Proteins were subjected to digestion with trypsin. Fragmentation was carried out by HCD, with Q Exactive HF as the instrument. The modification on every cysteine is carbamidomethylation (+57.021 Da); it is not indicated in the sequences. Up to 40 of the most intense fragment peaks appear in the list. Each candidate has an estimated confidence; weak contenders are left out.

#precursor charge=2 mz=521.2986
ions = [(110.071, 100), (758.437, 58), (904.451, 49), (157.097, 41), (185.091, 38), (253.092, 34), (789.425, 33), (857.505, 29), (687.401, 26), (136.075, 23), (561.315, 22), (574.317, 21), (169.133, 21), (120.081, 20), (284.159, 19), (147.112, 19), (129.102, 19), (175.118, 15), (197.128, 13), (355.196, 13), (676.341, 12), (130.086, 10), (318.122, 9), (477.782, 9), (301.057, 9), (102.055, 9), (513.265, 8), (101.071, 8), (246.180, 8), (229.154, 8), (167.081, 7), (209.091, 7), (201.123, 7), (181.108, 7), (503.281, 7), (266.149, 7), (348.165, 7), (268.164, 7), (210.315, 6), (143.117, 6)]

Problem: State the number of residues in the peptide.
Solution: Residue count: 10.

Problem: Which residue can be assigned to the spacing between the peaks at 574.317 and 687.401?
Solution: The separation is 113.084, consistent with leucine or isoleucine (L/I) at residue mass 113.084.

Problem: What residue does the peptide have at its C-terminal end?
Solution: Lysine, K.

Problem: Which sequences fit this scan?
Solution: SPVALAQEVK
Conf.: 0.99

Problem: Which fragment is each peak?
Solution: y1 +K 147.112, y2 +V 246.180, y4 +QE 503.281, y5 +A 574.317, y6 +L 687.401, y7 +A 758.437, y8 +V 857.505, y9 2+ +P 477.782, b2 +SP 185.091, b3 +V 284.159, b4 +A 355.196, y1-H2O 129.102, y1-NH3 130.086, y2-NH3 229.154, b2-H2O 167.081, b3-H2O 266.149, a2 157.097, int PV-CO 169.133, int PV 197.128, int PVA 268.164, immonium Q 101.071, immonium E 102.055

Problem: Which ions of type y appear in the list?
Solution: y1, y2, y4, y5, y6, y7, y8 and y9.